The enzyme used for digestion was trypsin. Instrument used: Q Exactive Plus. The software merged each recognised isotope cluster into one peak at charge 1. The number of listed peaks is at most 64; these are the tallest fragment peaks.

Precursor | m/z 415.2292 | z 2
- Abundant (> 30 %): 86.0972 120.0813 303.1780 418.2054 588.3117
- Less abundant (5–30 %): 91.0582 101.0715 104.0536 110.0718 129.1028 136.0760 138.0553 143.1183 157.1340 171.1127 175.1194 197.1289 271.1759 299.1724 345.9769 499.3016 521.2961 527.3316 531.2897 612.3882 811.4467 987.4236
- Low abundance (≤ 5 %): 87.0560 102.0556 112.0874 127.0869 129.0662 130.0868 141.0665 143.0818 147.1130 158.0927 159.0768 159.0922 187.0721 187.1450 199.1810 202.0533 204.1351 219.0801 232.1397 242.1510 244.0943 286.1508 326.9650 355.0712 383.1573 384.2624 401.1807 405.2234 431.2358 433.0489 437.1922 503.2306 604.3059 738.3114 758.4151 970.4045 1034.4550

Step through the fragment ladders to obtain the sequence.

With m/z 415.2292 and charge 2+, the precursor has a neutral mass of 828.444 Da.

Take water plus a proton (19.018) as the start and read the y series from the C-terminus:
y1 175.1194: +156.1016 = R
y2 232.1397: +57.0203 = G
y3 303.1780: +71.0383 = A
y4 418.2054: +115.0274 = possibly D
y5 531.2897: +113.0843 = L/I
y6 588.3117: +57.0220 = G
y8 758.4151: +170.1034 = a gap that fits A + V, or G + L/I (order open)
Step from the last y ion to MH+: 71.04 = A

b ions read from the N-terminal end; the starting point is a proton (1.007):
b ion 129.0662: +128.0589 = a gap that fits Q, or A + G (order open)
b ion 242.1510: +113.0848 = L/I
b ion 299.1724: +57.0214 = G

Between the cleavages of b 129.0662 and y 758.4151, by the precursor mass: 57.02 = G

The steps fix AGLGL[115.0274]AGR, where a mass stands for residues that they leave open. L is written for L/I.

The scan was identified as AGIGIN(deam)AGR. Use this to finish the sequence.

N(deam) accounts for the 115.0274 gap (calc. 115.027).
Peptide mass: 828.445 Da (calculated).

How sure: secure, 99%
Marked peaks: 86.0972: L/I immonium, 101.0715: a2, 112.0874: R-NH3 immonium, 129.0662: b2, 143.1183: int GI-CO, 158.0927: y1-NH3, 159.0768: int N(deam)A-CO, 171.1127: int GI, 175.1194: y1, 187.0721: int N(deam)A, 232.1397: y2, 242.1510: b3, 244.0943: int N(deam)AG, 271.1759: a4, 286.1508: y3-NH3, 299.1724: b4, 303.1780: y3, 401.1807: y4-NH3, 418.2054: y4, 531.2897: y5, 588.3117: y6, 758.4151: y8